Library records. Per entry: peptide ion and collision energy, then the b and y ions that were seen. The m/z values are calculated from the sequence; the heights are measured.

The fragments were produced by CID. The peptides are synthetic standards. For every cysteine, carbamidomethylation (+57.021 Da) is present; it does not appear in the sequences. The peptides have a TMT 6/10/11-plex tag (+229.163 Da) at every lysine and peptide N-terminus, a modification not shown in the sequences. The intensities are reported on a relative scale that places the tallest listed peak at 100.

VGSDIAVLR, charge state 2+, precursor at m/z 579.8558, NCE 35
175.119	9	y1
229.658	2	y4(2+)
288.203	3	y2
329.239	14	b1
386.260	9	b2
387.271	3	y3
458.309	4	y4
473.292	5	b3
588.319	100	b4
686.420	3	y6
701.403	12	b5
772.440	38	b6
773.452	12	y7
830.473	39	y8
871.509	47	b7
984.593	31	b8

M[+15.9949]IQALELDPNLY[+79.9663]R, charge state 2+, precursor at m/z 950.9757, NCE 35
377.206	6	b1
490.290	5	b2
531.233	2	y3
606.787	1	y9(2+)
618.348	3	b3
645.276	3	y4
689.385	4	b4
706.334	2	y11(2+)
742.328	100	y5
762.877	1	y12(2+)
802.469	5	b5
857.355	7	y6
931.512	9	b6
970.439	4	y7
1044.596	5	b7
1099.482	3	y8
1159.623	58	b8
1212.566	3	y9
1283.603	3	y10
1370.719	1	b10
1411.662	5	y11
1524.746	8	y12
1726.832	2	b12

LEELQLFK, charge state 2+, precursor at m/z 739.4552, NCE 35
343.254	32	b1
376.276	58	y1
472.297	54	b2
523.344	90	y2
601.339	95	b3
636.428	81	y3
714.424	69	b4
764.487	59	y4
842.482	100	b5
877.571	78	y5
955.566	88	b6
1006.613	69	y6
1102.635	57	b7
1135.656	70	y7

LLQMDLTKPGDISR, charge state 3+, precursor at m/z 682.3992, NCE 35
343.254	18	b1
375.235	24	y3
456.338	3	b2
490.262	5	y4
501.301	3	y7(2+)
547.283	5	y5
551.825	4	y8(2+)
584.397	10	b3
608.367	89	y9(2+)
644.336	15	y6
665.880	11	y10(2+)
701.431	26	b8(2+)
715.437	2	b4
731.400	4	y11(2+)
749.957	3	b9(2+)
778.468	9	b10(2+)
795.430	3	y12(2+)
830.464	36	b5
835.981	100	b11(2+)
851.972	11	y13(2+)
892.523	4	b12(2+)
936.039	22	b13(2+)
943.548	36	b6
1044.596	2	b7

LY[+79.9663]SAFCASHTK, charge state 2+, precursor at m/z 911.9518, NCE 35
343.254	11	b1
376.276	100	y1
466.745	5	y6(2+)
477.323	47	y2
540.279	5	y7(2+)
575.797	6	y8(2+)
586.284	23	b2
614.382	29	y3
619.313	12	y9(2+)
673.316	21	b3
701.414	43	y4
724.318	17	b10(2+)
740.828	21	y10(2+)
744.353	22	b4
772.451	38	y5
891.422	90	b5
932.482	25	y6
1051.452	25	b6
1079.551	26	y7
1122.489	30	b7
1150.588	22	y8
1209.521	3	b8
1237.620	20	y9
1346.580	14	b9
1447.628	19	b10
1480.649	19	y10

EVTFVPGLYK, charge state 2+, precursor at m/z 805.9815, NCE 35
359.213	22	b1
376.276	25	y1
403.752	2	y5(2+)
458.281	18	b2
539.339	25	y2
559.329	30	b3
577.345	4	y8(2+)
652.423	12	y3
706.397	100	b4
709.445	13	y4
902.518	1	b6
905.566	25	y6
959.540	3	b7
1052.634	13	y7
1072.624	7	b8
1153.682	21	y8
1235.687	7	b9
1252.750	11	y9

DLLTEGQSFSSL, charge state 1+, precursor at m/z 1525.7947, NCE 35
458.281	18	b2
571.365	47	b3
672.413	34	b4
801.456	93	b5
854.389	1	y8
858.477	33	b6
955.437	3	y9
986.536	100	b7
1068.521	2	y10
1073.568	63	b8
1181.605	5	y11
1220.636	49	b9
1307.668	64	b10
1394.700	36	b11

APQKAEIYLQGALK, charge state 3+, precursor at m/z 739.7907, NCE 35
301.207	12	b1
376.276	34	y1
429.784	4	y6(2+)
442.292	5	b4(2+)
477.810	6	b5(2+)
489.360	21	y2
511.316	1	y7(2+)
526.319	2	b3
542.332	47	b6(2+)
560.397	10	y3
598.874	37	b7(2+)
617.418	51	y4
632.379	2	y9(2+)
667.898	7	y10(2+)
680.405	100	b8(2+)
745.477	20	y5
800.977	70	b10(2+)
829.488	26	b11(2+)
846.527	6	y11(2+)
858.561	19	y6
865.006	39	b12(2+)
883.577	1	b4
910.556	3	y12(2+)
921.548	12	b13(2+)
954.614	1	b5
959.082	55	y13(2+)
1021.624	26	y7
1083.656	3	b6
1134.708	8	y8
1196.740	2	b7
1263.751	1	y9
1334.788	1	y10
1359.804	1	b8

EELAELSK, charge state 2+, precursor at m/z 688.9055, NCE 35
359.213	42	b1
376.276	38	y1
445.281	5	y6(2+)
463.308	70	y2
488.255	89	b2
576.392	94	y3
601.339	66	b3
672.377	60	b4
705.434	54	y4
776.472	83	y5
801.419	100	b5
889.556	76	y6
914.503	56	b6
1001.535	29	b7
1018.598	49	y7